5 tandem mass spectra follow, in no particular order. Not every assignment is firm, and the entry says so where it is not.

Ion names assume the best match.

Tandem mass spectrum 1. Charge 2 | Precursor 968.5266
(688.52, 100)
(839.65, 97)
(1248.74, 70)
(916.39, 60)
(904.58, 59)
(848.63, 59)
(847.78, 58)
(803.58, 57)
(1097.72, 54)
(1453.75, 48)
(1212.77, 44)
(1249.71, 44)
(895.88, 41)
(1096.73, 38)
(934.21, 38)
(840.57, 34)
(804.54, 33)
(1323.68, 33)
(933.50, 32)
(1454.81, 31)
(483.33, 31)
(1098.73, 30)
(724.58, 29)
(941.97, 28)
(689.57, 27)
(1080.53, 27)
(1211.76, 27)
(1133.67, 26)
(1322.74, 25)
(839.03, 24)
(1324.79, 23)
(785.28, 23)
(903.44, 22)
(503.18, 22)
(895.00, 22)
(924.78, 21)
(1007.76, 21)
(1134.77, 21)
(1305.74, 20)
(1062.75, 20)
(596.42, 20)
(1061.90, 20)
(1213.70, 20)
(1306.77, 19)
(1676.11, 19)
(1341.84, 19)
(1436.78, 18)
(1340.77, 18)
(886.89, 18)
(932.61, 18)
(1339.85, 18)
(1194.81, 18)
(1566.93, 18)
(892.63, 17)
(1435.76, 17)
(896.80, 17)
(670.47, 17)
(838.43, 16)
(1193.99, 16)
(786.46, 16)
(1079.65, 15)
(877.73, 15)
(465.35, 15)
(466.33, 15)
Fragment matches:
- y6, 688.52
- y7 +N(+0.98), 803.58
- y9 +FF, 1097.72
- y10 +D, 1212.77
- y11 +Q, 1340.77
- y12 +L, 1453.75
- y13 +L, 1566.93
- b4, 483.33
- b5 +L, 596.42
- b6 +Q, 724.58
- b7 +D, 839.65
- b9 +FF, 1133.67
- b10 +N(+0.98), 1248.74
- b11 +G, 1305.74
- b14 +KEL, 1676.11
- b15^2 +N, 895.88
- y6-H2O, 670.47
- y8-H2O, 932.61
- y9-H2O, 1079.65
- y11-H2O, 1322.74
- y12-NH3, 1436.78
- b4-H2O, 465.35
- y6+i, 689.57
- y7+i, 804.54
- b7+i, 840.57
- y9+i, 1098.73
- b9+i, 1134.77
- y10+i, 1213.70
- b10+i, 1249.71
- b11+i, 1306.77
- y11+i, 1341.84
- y12+i, 1454.81
Peptide candidates:
1) IQKLLQDFFN(+0.98)GKELNK (99%)
Modified residues: deamidation on N10
Formula: C89H142N22O26
Calculated mass: 1935.0466 Da
Explained intensity: 56%
Cleavages seen: 10 of 15
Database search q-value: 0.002

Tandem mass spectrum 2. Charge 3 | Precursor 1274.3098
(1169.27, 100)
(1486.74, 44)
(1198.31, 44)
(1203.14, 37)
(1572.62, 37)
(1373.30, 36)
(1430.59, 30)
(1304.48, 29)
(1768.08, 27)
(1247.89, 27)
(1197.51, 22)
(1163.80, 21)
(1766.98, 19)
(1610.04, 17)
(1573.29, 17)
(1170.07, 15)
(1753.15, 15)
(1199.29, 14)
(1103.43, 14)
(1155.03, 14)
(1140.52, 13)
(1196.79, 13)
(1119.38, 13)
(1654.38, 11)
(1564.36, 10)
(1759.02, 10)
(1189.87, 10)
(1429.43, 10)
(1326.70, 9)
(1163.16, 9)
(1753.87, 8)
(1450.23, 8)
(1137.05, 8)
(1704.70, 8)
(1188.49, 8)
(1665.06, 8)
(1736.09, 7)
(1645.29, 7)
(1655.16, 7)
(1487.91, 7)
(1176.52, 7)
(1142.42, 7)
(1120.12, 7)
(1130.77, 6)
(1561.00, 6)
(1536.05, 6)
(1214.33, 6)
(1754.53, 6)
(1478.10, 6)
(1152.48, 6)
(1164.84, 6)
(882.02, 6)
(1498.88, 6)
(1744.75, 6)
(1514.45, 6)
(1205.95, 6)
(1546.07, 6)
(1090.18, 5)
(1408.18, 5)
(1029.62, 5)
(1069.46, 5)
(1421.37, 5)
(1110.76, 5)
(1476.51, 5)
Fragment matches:
- y15^2, 882.02
- y20^2, 1119.38
- y21^2 +A, 1155.03
- y22^2 +S, 1198.31
- y24^2 +LV, 1304.48
- y25^2 +H, 1373.30
- y26^2 +N, 1430.59
- y27^2 +L, 1486.74
- y29^2 +GD, 1572.62
- y30^2 +Y, 1654.38
- y30^3, 1103.43
- y32^3 +PT, 1169.27
- y33^3 +T, 1203.14
- b12, 1326.70
- b32^3, 1140.52
Peptide candidates:
1) LTTPTYGDLNHLVSATMSGVTTC(+57.02)LRFPGQLN(+0.98)ADLR (45%)
2) LTTPTYGDLNHLVSATMSGVTTC(+57.02)LRFPGQ(+0.98)LNADLR (30%)
Too few site-determining ions to place the modification firmly.

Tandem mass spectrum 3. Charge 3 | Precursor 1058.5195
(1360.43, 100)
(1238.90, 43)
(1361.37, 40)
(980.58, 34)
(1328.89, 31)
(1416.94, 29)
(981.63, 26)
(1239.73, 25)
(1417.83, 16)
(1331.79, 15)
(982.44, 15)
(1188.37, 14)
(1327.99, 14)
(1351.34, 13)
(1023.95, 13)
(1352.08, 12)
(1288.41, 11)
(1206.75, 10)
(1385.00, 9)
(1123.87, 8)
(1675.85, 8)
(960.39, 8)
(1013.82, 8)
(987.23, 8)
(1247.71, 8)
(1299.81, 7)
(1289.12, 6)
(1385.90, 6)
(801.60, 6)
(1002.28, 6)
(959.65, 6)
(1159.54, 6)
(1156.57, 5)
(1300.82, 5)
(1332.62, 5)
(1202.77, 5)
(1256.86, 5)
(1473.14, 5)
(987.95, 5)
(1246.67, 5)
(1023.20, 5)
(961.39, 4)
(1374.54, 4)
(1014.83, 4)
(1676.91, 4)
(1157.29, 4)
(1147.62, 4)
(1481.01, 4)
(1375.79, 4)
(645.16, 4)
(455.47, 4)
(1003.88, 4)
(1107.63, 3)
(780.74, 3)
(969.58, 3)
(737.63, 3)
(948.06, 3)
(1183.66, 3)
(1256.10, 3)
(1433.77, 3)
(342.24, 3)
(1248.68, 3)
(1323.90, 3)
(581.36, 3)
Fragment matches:
- y5, 645.16
- y7 +GV, 801.60
- y10 +N(+0.98)GW, 1159.54
- y11 +S, 1246.67
- y12 +Q, 1374.54
- y17^2, 959.65
- y18^2 +Q, 1023.95
- y20^2 +SL, 1123.87
- y21^2 +E, 1188.37
- y22^2 +T, 1238.90
- y23^2 +V, 1288.41
- y24^2 +S, 1331.79
- y25^2 +G, 1360.43
- y26^2 +I, 1416.94
- y27^2 +Q, 1481.01
- b3 +VNQ, 342.24
- y8-H2O, 969.58
- y25-H2O^2, 1351.34
- b6-H2O, 581.36
- b23-H2O^2, 1206.75
- b24-H2O^2, 1256.10
Peptide candidates:
1) VNQIGSVTESLQAC(+57.02)KLAQSN(+0.98)GWGVM(+15.99)VSHR (90%)
Modified residues: carbamidomethylation on C14, deamidation on N20 and oxidation on M25
Formula: C133H217N41O45S2
Calculated mass: 3172.5394 Da
Explained intensity: 44%
Cleavages seen: 15 of 28
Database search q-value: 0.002
Organism: Gallus gallus

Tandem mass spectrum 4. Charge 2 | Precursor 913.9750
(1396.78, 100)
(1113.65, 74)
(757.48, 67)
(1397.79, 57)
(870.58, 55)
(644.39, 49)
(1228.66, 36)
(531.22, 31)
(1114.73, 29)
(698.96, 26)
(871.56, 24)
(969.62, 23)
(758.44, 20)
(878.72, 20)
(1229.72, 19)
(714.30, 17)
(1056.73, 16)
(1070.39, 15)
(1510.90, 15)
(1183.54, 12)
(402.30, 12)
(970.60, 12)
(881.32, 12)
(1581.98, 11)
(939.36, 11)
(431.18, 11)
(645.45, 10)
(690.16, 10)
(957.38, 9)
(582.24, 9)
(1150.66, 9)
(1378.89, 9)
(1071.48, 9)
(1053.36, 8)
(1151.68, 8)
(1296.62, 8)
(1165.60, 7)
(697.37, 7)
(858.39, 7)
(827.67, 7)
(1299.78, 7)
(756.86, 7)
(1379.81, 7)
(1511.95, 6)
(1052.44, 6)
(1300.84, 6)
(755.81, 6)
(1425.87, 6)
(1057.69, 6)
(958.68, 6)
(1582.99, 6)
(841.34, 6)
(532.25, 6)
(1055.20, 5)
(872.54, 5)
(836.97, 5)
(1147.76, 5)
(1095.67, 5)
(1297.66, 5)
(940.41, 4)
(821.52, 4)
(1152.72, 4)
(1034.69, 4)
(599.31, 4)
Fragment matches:
- y3 +NLR, 402.30
- y4 +E, 531.22
- y5 +L, 644.39
- y6 +L, 757.48
- y7 +I, 870.58
- y8 +V, 969.62
- y9 +S, 1056.73
- y10 +G, 1113.65
- y11 +D, 1228.66
- y12 +A, 1299.78
- y13 +P, 1396.78
- y13^2, 698.96
- y14 +N, 1510.90
- y15 +A, 1581.98
- y16^2 +C(+71.04), 878.72
- b4, 431.18
- b6 +PA, 599.31
- b7 +D, 714.30
- b9 +GS, 858.39
- b10 +V, 957.38
- b11 +I, 1070.39
- b12 +L, 1183.54
- b13 +L, 1296.62
- b14 +E, 1425.87
- y10-H2O, 1095.67
- b6-NH3, 582.24
- b7-NH3, 697.37
- b9-NH3, 841.34
- b10-H2O, 939.36
- b11-H2O, 1052.44
- b12-H2O, 1165.60
- y4+i, 532.25
- y5+i, 645.45
- y6+i, 758.44
- y7+i, 871.56
- y8+i, 970.60
- y9+i, 1057.69
- b11+i, 1071.48
- y10+i, 1114.73
- y11+i, 1229.72
- b13+i, 1297.66
- y12+i, 1300.84
- y13+i, 1397.79
- y14+i, 1511.95
- y15+i, 1582.99
Peptide candidates:
1) AC(+71.04)ANPADGSVILLENLR (90%)
Modified residues: propionamide on C2
Formula: C77H131N23O26S
Calculated mass: 1825.9356 Da
Explained intensity: 88%
Cleavages seen: 14 of 16
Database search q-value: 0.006
Organism: Gallus gallus

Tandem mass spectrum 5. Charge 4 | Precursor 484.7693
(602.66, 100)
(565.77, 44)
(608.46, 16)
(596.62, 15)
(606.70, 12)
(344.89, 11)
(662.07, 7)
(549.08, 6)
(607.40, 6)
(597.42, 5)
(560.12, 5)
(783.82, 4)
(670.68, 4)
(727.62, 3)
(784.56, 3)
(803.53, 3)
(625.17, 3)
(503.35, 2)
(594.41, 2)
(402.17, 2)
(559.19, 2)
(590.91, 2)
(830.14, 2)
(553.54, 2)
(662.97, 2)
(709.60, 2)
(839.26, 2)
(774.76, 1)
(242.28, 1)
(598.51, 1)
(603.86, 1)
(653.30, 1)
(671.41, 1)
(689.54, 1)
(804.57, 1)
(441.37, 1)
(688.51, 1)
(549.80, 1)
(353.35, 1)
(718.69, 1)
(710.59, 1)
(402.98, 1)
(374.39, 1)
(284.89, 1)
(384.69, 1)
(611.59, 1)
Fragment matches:
- y4, 503.35
- y6^2 +GK, 344.89
- y7 +N(+0.98), 803.53
- y10^2 +DFF, 606.70
- y12^2 +LQ, 727.62
- y14^3 +KL, 565.77
- y15^3 +Q, 608.46
- b5, 596.62
- b10^2, 625.17
- y11-H2O^2, 662.07
- y15-H2O^3, 602.66
- y7+i, 804.57
Peptide candidates:
1) IQKLLQDFFN(+0.98)GKELNK (98%)
Modified residues: deamidation on N10
Formula: C89H142N22O26
Calculated mass: 1935.0466 Da
Explained intensity: 75%
Cleavages seen: 8 of 15

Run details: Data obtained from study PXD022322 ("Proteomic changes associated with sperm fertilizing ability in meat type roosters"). Taxonomy: Gallus gallus. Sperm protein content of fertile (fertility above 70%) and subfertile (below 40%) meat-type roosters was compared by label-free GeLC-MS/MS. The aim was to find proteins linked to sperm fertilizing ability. Sperm proteins separated by SDS-PAGE, gel slices reduced, alkylated, trypsin digested; nanoLC (C18, 90 min gradient) on LTQ Orbitrap Velos, positive DDA, CID, triplicate injections. The peptides result from digestion with trypsin. Spectra from LTQ Orbitrap Velos. Fragment masses are of low resolution, good to about 0.5 m/z.